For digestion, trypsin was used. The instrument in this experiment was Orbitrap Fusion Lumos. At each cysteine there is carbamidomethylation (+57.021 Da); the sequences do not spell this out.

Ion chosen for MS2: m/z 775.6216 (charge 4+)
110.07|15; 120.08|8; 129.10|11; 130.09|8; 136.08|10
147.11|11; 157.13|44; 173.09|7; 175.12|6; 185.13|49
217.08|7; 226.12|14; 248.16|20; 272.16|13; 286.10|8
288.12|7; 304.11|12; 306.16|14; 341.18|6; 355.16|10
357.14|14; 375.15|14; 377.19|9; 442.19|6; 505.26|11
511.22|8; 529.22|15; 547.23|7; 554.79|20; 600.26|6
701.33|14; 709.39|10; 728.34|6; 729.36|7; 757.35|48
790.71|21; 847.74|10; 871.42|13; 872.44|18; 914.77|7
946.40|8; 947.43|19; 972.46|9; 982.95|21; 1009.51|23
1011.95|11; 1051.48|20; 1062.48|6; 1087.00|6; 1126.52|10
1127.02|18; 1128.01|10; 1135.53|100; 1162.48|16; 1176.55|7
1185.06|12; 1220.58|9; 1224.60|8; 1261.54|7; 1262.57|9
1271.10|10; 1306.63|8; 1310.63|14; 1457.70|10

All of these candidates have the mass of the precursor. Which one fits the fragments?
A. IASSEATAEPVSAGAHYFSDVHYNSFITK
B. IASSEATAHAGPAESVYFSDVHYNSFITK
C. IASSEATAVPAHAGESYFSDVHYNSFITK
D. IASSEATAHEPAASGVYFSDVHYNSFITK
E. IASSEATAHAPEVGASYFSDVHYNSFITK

C, namely IASSEATAVPAHAGESYFSDVHYNSFITK.

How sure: 0.99
Ion assignments: 110.07 -> immonium H, 120.08 -> immonium F, 129.10 -> y1-H2O, 130.09 -> y1-NH3, 136.08 -> immonium Y, 147.11 -> y1, 157.13 -> a2, 173.09 -> AT internal, 185.13 -> b2, 217.08 -> SE internal, 248.16 -> y2, 272.16 -> b3, 286.10 -> SSE-H2O internal, 288.12 -> SEA internal, 304.11 -> SSE internal, 306.16 -> PAH internal, 341.18 -> b4-H2O, 375.15 -> ASSE internal, 377.19 -> PAHA internal, 505.26 -> y8^2, 554.79 -> y9^2, 701.33 -> y18^3, 709.39 -> y6, 729.36 -> y12^2, 757.35 -> y20^3, 847.74 -> y23^3, 871.42 -> y24^3, 872.44 -> y7, 947.43 -> y16^2, 972.46 -> y27^3, 982.95 -> y17^2, 1009.51 -> y8, 1051.48 -> y18^2, 1087.00 -> y19^2, 1126.52 -> y20-H2O^2, 1127.02 -> y20-NH3^2, 1135.53 -> y20^2, 1176.55 -> y21-NH3^2, 1185.06 -> y21^2, 1220.58 -> y22^2, 1271.10 -> y23^2, 1306.63 -> y24^2, 1310.63 -> y11, 1457.70 -> y12